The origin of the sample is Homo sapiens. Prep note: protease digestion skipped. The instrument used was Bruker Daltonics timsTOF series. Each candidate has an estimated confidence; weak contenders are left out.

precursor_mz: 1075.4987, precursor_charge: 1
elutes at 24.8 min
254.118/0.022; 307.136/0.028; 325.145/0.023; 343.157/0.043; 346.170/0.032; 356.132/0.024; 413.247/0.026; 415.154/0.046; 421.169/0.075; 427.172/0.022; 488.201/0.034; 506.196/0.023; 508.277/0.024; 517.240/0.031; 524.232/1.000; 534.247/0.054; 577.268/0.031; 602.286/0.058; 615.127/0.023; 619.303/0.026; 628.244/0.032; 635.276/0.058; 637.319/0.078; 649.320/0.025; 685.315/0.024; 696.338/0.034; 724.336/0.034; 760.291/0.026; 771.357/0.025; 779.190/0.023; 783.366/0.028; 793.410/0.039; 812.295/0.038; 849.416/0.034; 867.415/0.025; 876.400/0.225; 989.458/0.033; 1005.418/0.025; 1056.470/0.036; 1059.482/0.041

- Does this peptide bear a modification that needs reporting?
  No, nothing to report.

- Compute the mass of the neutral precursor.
  Neutral mass: 1074.491 Da; formula: (m/z − 1.00728) × 1.

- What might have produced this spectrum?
  STYSLPASSY
Certainty: strong, 90%

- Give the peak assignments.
  y3 (356.132), y4 (427.172), y5 (524.232), y6 (637.319), y7 (724.336), b6 (649.320), y6-H2O (619.303), b5-H2O (534.247), b9-H2O (876.400), PASS internal (343.157)